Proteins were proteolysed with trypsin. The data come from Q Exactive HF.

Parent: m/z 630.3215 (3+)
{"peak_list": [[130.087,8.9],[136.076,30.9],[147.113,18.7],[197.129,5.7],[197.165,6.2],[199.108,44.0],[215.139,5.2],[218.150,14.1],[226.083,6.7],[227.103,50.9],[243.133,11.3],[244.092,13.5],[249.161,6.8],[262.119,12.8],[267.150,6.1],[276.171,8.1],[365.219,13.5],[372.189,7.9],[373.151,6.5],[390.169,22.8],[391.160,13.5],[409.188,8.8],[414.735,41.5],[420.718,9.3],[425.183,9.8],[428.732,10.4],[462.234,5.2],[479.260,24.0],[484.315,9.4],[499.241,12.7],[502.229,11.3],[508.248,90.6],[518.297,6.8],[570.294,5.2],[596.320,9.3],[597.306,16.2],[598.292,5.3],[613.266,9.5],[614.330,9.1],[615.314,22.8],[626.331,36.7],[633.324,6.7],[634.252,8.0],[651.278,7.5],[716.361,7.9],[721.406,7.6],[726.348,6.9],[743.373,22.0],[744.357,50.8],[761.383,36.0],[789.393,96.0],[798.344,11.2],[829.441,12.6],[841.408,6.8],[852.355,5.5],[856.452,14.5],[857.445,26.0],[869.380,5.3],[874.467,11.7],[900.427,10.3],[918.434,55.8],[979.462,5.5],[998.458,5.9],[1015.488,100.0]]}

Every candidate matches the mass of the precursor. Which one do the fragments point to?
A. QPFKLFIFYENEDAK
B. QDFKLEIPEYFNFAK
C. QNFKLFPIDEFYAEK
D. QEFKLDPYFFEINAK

Answer: B
b and y ions matched in the spectrum: 2 for A, 13 for B, 1 for C and 3 for D.

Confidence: secure, 99%
Peaks accounted for: y(8) 1015.488; y(6) 789.393; y(8)(2+) 508.248; y(7) 918.434; internal PE 227.103; b(6)-17 744.357; internal PE-28 199.108; y(5) 626.331; b(6) 761.383; immonium Y 136.076; b(7)-17 857.445; y(4) 479.260; internal PEY 390.169; b(5)-17 615.314; b(6)-18 743.373; y(1) 147.113; b(7)-18 856.452; y(2) 218.150; b(2) 244.092; y(3) 365.219; b(3) 391.160; internal FN 262.119; y(8)-18(2+) 499.241; b(7) 874.467; internal LE 243.133; b(4)-17 502.229; internal PEYFNF 798.344; b(7)-18(2+) 428.732; y(7)-18 900.427; internal YFN 425.183; internal KLEI 484.315; b(5)-18 614.330; y(1)-17 130.087; internal FNF 409.188; internal FK 276.171; b(6)-18(2+) 372.189; internal PEYFN 651.278; internal FKLE 518.297; b(2)-18 226.083; b(3)-18 373.151; y(8)-17 998.458; y(4)-17 462.234; internal LE-28 215.139